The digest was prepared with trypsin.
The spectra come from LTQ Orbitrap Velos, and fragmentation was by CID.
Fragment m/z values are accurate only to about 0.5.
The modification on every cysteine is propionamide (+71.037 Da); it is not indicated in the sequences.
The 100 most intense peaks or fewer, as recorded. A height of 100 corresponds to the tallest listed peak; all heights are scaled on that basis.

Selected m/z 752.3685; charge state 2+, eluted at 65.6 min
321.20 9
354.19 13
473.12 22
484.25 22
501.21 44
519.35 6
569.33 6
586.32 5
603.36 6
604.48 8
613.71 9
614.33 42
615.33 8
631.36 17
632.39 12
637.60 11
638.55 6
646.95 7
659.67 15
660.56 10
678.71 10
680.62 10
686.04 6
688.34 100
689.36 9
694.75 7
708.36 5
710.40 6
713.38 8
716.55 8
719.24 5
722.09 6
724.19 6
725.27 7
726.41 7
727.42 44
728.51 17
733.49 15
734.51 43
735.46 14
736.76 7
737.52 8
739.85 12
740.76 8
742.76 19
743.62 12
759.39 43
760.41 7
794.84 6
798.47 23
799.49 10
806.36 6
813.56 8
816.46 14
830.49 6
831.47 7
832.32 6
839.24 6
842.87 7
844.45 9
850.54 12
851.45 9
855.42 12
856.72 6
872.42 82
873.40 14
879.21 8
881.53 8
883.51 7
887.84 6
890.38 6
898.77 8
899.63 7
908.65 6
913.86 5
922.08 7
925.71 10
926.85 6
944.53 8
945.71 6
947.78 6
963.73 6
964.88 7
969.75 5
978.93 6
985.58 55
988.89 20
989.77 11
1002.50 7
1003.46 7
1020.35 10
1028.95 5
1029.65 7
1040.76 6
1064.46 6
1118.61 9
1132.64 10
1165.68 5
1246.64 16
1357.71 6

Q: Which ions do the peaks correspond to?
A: 321.20: y2 +CK; 484.25: y3 +Y; 631.36: y4 +F; 688.34: y5 +G; 759.39: y6 +A; 872.42: y7 +L; 985.58: y8 +L; 1132.64: y9 +F; 1246.64: y10 +N; 519.35: b4; 816.46: b7 +LLA; 354.19: b3-H2O; 501.21: b4-H2O; 614.33: b5-H2O; 727.42: b6-H2O; 798.47: b7-H2O; 1002.50: b9-H2O; 1165.68: b10-H2O; 855.42: b8-H2O or y7-NH3; 689.36: y5 13C; 728.51: b6-H2O 13C; 760.41: y6 13C; 799.49: b7-H2O 13C

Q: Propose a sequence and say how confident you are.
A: EQNFLLAGFYCK - almost certain, 99%

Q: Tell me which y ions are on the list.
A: y2, y3, y4, y5, y6, y7, y8, y9 and y10.

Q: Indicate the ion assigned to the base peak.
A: The peak at m/z 688.34 belongs to y5, i.e. the last 5 residues (GFYCK), charge 1+.

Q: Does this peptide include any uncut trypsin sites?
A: There are none.

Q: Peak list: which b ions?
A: b4 and b7.